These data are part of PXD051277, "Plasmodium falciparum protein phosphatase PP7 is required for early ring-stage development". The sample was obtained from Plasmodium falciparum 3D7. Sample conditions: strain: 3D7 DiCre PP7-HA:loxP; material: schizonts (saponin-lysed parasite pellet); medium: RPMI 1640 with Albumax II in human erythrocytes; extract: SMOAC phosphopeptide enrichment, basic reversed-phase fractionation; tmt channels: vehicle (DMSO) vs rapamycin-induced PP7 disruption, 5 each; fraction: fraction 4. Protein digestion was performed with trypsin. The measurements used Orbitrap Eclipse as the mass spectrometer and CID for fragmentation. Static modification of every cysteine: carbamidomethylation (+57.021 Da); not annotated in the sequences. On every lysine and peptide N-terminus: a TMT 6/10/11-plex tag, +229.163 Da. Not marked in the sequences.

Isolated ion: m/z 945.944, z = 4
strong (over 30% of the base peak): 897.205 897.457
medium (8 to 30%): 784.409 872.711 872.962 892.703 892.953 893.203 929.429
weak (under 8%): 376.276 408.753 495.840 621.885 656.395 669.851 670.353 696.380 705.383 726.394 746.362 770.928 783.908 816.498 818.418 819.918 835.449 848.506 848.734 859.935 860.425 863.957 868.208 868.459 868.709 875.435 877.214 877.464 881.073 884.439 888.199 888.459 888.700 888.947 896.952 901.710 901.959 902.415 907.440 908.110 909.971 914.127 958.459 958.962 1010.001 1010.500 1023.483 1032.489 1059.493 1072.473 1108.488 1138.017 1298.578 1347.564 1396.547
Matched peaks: 376.276 = y1, 408.753 = b3++, 495.840 = y5++, 621.885 = y7++, 656.395 = y8-H3PO4++, 669.851 = b7++, 670.353 = b7++ iso1, 696.380 = y8-H2O++, 705.383 = y8++, 726.394 = b8++, 770.928 = y10-H3PO4++, 783.908 = b9++, 784.409 = b9++ iso1, 816.498 = b3, 818.418 = b10-H3PO4++, 819.918 = y10++, 835.449 = y11-H3PO4++, 875.435 = y11-H2O++, 884.439 = y11++, 958.459 = b12-H3PO4++, 958.962 = b12-H3PO4++ iso1
Top hit: NKDETYEIDS[+79.9663]T[+79.9663]VENDS[+79.9663]HDGSLKK
Estimated confidence: 85%
Chemical formula: C140[13C]16H253N34[15N]4O63P3
Matched intensity: 13%
Cleavages seen: 10 of 22
Protein: Pre-mRNA-processing-splicing factor 8, putative (PF3D7_0405400, Q8I1X5)
Position in protein: 842-864
Precursor neutral mass: 3779.747 Da
Residues whose order the peaks leave open: N1-D3, E4-E7, S10-V12, N14-D15, H17-D18, G19-K22